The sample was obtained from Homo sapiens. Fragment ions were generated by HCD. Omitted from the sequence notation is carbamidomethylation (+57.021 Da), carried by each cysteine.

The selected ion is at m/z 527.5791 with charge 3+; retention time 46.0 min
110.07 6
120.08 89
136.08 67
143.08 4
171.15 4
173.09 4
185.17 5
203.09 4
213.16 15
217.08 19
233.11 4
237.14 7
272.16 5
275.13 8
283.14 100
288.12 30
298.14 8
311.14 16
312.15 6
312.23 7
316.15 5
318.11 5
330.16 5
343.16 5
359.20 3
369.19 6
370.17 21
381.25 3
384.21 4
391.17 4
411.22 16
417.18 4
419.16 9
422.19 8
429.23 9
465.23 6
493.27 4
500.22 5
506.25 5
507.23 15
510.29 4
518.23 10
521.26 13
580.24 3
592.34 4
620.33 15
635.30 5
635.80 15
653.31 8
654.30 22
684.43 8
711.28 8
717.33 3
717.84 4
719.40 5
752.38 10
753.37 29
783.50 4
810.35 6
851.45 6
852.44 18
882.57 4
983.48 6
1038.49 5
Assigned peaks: {"imm(H)": 110.07, "imm(F)": 120.08, "imm(Y)": 136.08, "int AM": 203.09, "int TD": 217.08, "y2": 233.11, "int HV": 237.14, "int HH": 275.13, "a2": 283.14, "int TDA": 288.12, "b2": 311.14, "int DAM": 318.11, "y3": 370.17, "int VFH": 384.21, "int DAMV": 417.18, "int TDAM": 419.16, "int FHH": 422.19, "y4": 507.23, "int VFHH": 521.26, "b5-H2O": 580.24, "y11++": 635.80, "y5": 654.30, "b6-H2O": 711.28, "y12++": 717.33, "y12++ iso1": 717.84, "y6": 753.37, "b7-H2O": 810.35, "y7": 852.44, "y8": 983.48}
Ranked matches:
#1 FYTDAMVVFHHVN[Deamidated] (99%)
Molecular formula: C74H101N17O20S; Monoisotopic mass: 1579.7130 Da; Precursor error: +1.6 ppm; Intensity explained: 71%; Cleavages seen: 9 of 12; Protein: Beta,beta-carotene 15,15'-dioxygenase (BCO1, Q9HAY6); Residues: 299-311; Taxon: Homo sapiens; Observed mass: 1579.715 Da